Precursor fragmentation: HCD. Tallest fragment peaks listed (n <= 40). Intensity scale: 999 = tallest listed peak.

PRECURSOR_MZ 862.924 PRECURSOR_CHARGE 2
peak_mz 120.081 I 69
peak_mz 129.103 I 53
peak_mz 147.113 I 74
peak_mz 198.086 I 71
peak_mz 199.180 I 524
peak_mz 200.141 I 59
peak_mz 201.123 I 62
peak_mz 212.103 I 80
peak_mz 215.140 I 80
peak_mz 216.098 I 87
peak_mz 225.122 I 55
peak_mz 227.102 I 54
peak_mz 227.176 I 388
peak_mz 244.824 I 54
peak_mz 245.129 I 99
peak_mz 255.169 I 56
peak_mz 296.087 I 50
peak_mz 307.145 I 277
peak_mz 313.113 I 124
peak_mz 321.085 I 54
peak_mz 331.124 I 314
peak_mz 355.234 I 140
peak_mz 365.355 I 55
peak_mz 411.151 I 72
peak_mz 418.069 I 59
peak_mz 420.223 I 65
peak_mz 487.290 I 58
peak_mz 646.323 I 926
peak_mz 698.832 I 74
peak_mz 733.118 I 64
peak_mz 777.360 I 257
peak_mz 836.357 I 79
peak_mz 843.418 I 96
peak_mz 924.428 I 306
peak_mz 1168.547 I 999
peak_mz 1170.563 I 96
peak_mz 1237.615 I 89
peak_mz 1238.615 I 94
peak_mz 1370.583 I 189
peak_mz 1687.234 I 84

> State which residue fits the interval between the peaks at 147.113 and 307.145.
The gap amounts to 160.032; the matching residue is cysteine (C) with carbamidomethylation at residue mass 160.031.

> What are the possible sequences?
{"LLQSDPFFMPEIC[Carbamidomethyl]K": "confident, 99%"}

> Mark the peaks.
120.081: imm F, 129.103: y1-H2O, 147.113: y1, 198.086: QS-H2O internal, 199.180: a2, 216.098: QS internal, 227.102: PE internal, 227.176: b2, 245.129: PF internal, 307.145: y2, 313.113: QSD-H2O internal, 331.124: QSD internal, 355.234: b3, 420.223: y3, 646.323: y5, 777.360: y6, 924.428: y7, 1168.547: y9

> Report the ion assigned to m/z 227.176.
m/z 227.176 is identified as b2, representing the first 2 residues (LL), charge 1+.

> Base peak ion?
Peak at m/z 1168.547, assigned y9: the last 9 residues (PFFMPEICK), charge 1+.

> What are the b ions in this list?
b2 and b3.

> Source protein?
Zinc finger CCCH-type antiviral protein 1 (ZC3HAV1, Q7Z2W4), residues 138 to 151.